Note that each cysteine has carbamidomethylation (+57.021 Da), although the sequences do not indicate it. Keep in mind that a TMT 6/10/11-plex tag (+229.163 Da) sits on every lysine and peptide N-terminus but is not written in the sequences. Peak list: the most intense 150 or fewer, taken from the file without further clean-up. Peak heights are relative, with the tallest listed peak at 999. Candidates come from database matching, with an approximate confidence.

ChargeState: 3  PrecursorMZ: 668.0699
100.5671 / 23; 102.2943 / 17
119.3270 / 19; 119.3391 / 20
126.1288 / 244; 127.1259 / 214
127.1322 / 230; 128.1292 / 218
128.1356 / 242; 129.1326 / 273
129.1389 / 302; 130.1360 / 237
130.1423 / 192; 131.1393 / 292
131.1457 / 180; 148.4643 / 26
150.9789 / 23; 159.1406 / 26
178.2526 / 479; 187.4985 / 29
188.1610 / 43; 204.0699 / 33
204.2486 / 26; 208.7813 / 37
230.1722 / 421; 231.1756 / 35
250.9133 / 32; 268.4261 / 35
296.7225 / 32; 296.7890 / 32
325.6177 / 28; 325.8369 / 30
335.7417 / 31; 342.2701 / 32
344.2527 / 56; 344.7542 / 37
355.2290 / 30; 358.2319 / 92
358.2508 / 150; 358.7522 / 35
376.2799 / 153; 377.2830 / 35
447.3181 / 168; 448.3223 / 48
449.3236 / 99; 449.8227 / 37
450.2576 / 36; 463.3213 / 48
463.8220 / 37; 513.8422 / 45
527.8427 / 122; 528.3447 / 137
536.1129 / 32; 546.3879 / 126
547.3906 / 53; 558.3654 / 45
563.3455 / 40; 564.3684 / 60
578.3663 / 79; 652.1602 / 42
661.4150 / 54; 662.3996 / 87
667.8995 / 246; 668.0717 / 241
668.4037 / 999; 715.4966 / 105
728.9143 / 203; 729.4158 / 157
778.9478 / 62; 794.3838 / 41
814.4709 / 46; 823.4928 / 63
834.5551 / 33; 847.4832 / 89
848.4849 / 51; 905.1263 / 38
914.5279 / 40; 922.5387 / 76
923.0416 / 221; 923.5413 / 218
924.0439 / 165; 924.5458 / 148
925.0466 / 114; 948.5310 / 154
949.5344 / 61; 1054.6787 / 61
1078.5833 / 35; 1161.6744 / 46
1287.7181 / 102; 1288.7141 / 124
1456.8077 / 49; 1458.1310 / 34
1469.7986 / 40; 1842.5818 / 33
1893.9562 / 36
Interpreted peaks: y1 +K (376.28); y2 +A (447.32); y3 +V (546.39); y4 +D (661.42); y6 +GE (847.48); y7 +T (948.53); y10 +PIE (1287.72); b1 +Q (358.23); b2 +K (715.50); b2(2+) (358.25); b4(2+) +PI (463.32); b5 +E (1054.68); b5(2+) (527.84); b6(2+) +T (578.37); b9(2+) +GED (728.91); y11-17(2+) (814.47); precursor-17(3+) (662.40); precursor(3+) (668.07); whole tag (230.17); reporter (126.13); reporter (127.13); reporter (127.13); reporter (128.13); reporter (128.14); reporter (129.13); reporter (129.14); reporter (130.14); reporter (130.14); reporter (131.14); reporter (131.15); whole tag M+1 (231.18); b2(2+) M+1 (358.75); y1 M+1 (377.28); y2 M+1 (448.32); b4(2+) M+1 (463.82); b5(2+) M+1 (528.34); y3 M+1 (547.39); b9(2+) M+1 (729.42); y6 M+1 (848.48); y7 M+1 (949.53); y10 M+1 (1288.71)
Interpretation: QKPIETGEDVAK (very strong)
Molecular formula: C80[13C]12H155N18[15N]3O27
Monoisotopic mass: 2001.1715 Da
Cleavages seen: 9 of 11
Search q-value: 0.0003
Organism: Desulfitobacterium hafniense
Specificity: one end was not made by the enzyme

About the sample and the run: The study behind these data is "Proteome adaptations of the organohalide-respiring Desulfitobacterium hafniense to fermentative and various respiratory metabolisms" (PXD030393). The sample comes from Desulfitobacterium hafniense DCB-2. Protease: trypsin. Acquisition details: instrument Orbitrap Fusion Lumos, fragmentation HCD.